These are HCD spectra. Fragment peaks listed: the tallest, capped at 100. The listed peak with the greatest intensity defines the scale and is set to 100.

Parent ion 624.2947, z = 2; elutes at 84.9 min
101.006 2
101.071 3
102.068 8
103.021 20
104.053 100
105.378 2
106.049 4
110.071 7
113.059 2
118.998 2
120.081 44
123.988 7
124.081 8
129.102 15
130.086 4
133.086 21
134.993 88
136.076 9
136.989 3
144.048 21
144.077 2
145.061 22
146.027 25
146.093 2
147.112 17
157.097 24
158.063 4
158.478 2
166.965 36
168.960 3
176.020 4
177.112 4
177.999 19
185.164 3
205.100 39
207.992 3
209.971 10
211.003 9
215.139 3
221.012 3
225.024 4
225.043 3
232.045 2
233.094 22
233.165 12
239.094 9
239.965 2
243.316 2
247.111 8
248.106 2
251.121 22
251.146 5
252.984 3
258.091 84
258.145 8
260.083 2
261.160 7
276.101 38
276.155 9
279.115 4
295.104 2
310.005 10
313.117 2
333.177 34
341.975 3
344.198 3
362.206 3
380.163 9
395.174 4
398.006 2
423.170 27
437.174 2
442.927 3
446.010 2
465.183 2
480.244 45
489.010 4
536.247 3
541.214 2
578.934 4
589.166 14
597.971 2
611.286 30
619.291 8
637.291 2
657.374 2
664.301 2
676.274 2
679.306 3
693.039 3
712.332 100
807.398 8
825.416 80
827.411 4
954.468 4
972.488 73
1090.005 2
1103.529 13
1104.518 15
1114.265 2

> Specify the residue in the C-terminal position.
K, lysine.

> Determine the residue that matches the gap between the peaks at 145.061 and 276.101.
The difference is 131.040, which corresponds to methionine (M), residue mass 131.040.

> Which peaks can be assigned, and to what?
147.112 = y1 +K; 276.155 = y2 +E; 333.177 = y3 +G; 480.244 = y4 +F; 611.286 = y5 +M; 712.332 = y6 +T; 825.416 = y7 +L; 972.488 = y8 +F; 1103.529 = y9 +M; 145.061 = b1 +[+43.0058]-T; 276.101 = b2 +M; 423.170 = b3 +F; 536.247 = b4 +L; 129.102 = y1-H2O; 130.086 = y1-NH3; 258.145 = y2-H2O; 807.398 = y7-H2O; 954.468 = y8-H2O; 258.091 = b2-H2O; 619.291 = b5-H2O; 248.106 = a2; 395.174 = a3; 205.100 = internal-TM-CO; 215.139 = internal-LT; 233.094 = internal-TM; 233.165 = internal-FL-CO; 251.121 = internal-MF-CO; 261.160 = internal-FL; 279.115 = internal-MF; 344.198 = internal-FLT-H2O; 362.206 = internal-FLT; 380.163 = internal-TMF; 465.183 = internal-MFGE; 104.053 = imm M; 120.081 = imm F

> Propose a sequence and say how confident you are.
[+43.0058]-TMFLTMFGEK (prob. 0.99)

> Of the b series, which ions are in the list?
b1, b2, b3 and b4.

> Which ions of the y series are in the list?
y1, y2, y3, y4, y5, y6, y7, y8 and y9.

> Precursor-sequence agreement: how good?
With a calculated m/z of 624.2936, the error comes to +1.8 ppm.